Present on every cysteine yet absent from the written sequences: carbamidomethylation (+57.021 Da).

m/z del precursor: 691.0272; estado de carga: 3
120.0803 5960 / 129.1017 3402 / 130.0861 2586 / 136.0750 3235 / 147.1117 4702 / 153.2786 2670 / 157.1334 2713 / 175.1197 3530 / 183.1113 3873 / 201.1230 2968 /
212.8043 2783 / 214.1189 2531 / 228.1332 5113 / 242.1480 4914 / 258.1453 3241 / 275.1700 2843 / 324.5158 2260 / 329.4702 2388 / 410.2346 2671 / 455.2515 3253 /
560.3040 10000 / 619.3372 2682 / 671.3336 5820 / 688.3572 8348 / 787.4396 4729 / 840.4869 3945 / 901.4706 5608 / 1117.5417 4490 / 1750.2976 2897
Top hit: GALGGVLGSLESENVQGEVQK (fairly high, 90%)
Calculated monoisotopic mass: 2070.0593 Da
Observed mass: 2070.060 Da
Fragment annotation:
147.1117  y1 +K
275.1700  y2 +Q
560.3040  y5 +GEV
688.3572  y6 +Q
901.4706  y8 +NV
1117.5417  y10 +SE
242.1480  b3 +GAL
129.1017  y1-H2O
130.0861  y1-NH3
258.1453  y2-NH3
671.3336  y6-NH3
183.1113  internal SL-H2O
201.1230  internal SL
214.1189  internal NV
228.1332  internal VQ

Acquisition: Digestion was done with trypsin. These are HCD spectra acquired on Orbitrap Exploris 480.